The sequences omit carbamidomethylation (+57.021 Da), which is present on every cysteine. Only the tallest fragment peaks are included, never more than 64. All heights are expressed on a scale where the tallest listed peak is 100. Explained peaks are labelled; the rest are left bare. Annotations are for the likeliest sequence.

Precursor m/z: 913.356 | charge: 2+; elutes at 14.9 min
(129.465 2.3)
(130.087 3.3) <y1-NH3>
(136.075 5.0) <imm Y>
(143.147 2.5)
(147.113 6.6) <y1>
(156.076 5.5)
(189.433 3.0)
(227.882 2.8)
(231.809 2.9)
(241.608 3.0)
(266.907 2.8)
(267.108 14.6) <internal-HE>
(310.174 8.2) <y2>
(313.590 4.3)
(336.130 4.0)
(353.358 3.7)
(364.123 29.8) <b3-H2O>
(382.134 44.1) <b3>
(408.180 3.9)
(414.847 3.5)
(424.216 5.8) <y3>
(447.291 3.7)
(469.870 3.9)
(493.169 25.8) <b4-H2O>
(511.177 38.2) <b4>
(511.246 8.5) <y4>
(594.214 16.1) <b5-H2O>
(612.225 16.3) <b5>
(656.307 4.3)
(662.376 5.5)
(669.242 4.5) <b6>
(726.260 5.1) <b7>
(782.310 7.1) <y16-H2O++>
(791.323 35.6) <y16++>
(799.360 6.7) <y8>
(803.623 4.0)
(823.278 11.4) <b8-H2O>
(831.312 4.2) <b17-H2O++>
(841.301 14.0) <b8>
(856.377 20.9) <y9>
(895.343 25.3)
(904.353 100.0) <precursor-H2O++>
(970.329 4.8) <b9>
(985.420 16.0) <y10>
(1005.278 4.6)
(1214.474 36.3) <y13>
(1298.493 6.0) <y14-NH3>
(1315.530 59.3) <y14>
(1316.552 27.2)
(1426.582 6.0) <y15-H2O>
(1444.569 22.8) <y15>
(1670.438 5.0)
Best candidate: EDHETGGDEGGSGSSNYK
Chance of being right: 0.99
Molecular formula: C71H104N22O35
Calculated monoisotopic mass: 1824.7034 Da
Share of listed intensity explained: 82%
Bonds covered: 13 of 17
Organism: Homo sapiens

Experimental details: Sample organism: Homo sapiens. Sample conditions: strain: K562; treatment: none (nuclear proteome); extract: nuclear extract, FASP digest; method: label-free, UPS2 spike-in. The method of fragmentation was HCD.